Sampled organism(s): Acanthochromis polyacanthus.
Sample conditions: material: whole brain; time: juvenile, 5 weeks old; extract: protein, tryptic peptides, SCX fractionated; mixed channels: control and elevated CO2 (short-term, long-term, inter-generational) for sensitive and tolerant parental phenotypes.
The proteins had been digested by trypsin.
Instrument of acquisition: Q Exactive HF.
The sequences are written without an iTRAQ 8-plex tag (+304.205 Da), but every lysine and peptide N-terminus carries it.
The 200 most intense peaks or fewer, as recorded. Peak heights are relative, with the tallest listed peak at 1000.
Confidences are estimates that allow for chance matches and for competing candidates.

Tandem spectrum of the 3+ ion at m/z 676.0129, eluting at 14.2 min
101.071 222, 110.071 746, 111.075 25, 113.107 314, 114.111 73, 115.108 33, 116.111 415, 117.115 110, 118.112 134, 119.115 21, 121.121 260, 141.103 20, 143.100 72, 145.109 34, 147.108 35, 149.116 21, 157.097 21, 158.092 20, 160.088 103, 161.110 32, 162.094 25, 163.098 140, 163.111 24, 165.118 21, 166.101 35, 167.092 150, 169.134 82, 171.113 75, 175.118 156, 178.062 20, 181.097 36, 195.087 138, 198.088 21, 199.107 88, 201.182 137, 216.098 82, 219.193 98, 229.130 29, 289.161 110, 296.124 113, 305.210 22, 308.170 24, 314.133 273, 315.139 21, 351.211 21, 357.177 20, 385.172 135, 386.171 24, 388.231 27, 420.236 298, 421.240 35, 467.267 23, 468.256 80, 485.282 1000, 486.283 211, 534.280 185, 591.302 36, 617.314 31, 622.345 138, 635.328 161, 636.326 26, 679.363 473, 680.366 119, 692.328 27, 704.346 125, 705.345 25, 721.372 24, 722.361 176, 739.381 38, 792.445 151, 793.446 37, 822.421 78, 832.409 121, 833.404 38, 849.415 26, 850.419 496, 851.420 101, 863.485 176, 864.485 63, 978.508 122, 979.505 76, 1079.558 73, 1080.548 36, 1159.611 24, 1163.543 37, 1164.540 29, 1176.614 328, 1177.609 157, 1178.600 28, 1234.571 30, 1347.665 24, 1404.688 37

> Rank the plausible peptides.
DNTSQPTDALGHPVGGR
Confidence: very strong, 99%

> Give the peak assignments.
y1 (175.12) | y3 (289.16) | y4 (388.23) | y5 (485.28) | y6 (622.35) | y7 (679.36) | y8 (792.45) | y9 (863.49) | y10 (978.51) | y11 (1079.56) | y12 (1176.61) | b1 (420.24) | b2 (534.28) | b3 (635.33) | b4 (722.36) | b5 (850.42) | b8 (1163.54) | b9 (1234.57) | b10 (1347.67) | b11 (1404.69) | y1-NH3 (158.09) | y5-NH3 (468.26) | b3-H2O (617.31) | b4-H2O (704.35) | b5-H2O (832.41) | a5 (822.42) | int. VG (157.10) | int. GH-CO (167.09) | int. LG (171.11) | int. PT-H2O (181.10) | int. GH (195.09) | int. NT-H2O (198.09) | int. PT (199.11) | int. NT (216.10) | int. PTD-H2O (296.12) | int. LGH (308.17) | int. PTD (314.13) | int. DALG (357.18) | int. PTDA (385.17) | imm Q (101.07) | imm H (110.07) | intact tag (305.21) | reporter (113.11) | reporter (114.11) | reporter (115.11) | reporter (116.11) | reporter (117.12) | reporter (118.11) | reporter (119.12) | reporter (121.12) | imm H isotope (111.08) | int. PTD isotope (315.14) | b1 isotope (421.24) | y5 isotope (486.28) | b3 isotope (636.33) | y7 isotope (680.37) | b4-H2O isotope (705.35) | y8 isotope (793.45) | b5 isotope (851.42) | y9 isotope (864.49) | y10 isotope (979.51) | b8 isotope (1164.54) | y12 isotope (1177.61)

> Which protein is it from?
Bassoon (presynaptic cytomatrix protein) b (A0A3Q1F5G6), residues 3219 to 3235; the same sequence is also encoded elsewhere (other genes: 2).